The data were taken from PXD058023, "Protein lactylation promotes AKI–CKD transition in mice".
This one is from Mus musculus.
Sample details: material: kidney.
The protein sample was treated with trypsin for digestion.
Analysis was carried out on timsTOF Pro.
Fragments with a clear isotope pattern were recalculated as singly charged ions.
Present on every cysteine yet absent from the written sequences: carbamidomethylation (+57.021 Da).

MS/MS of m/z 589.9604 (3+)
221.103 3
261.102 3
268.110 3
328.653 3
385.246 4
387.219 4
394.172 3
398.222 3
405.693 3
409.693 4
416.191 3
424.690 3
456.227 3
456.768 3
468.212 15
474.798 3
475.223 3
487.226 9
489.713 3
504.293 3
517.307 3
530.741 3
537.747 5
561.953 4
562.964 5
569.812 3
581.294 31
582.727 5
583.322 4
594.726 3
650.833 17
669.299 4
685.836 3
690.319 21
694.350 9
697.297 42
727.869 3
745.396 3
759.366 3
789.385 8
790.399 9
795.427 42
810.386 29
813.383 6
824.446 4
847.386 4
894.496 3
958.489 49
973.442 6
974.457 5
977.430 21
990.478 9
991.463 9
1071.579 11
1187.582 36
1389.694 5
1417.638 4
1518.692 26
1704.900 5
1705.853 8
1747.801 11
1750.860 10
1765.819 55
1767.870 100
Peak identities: y4 at 468.212, y5 at 581.294, y6 at 795.427, y6^2 at 398.222, y7 at 958.489, y8 at 1071.579, b6 at 697.297, b7 at 810.386, b7^2 at 405.693, b8 at 973.442, b8^2 at 487.226, b9 at 1187.582, b10^2 at 650.833, b11^2 at 694.350, y7-CH4SO at 894.496, b11-NH3^2 at 685.836, a6 at 669.299, prec at 1767.870
Best candidate: EHMGEILYK[+86.0368]LSSM[+15.9949]K
Chance of being right: 40%
Alternative assignments: nothing close
Observed mass: 1766.859 Da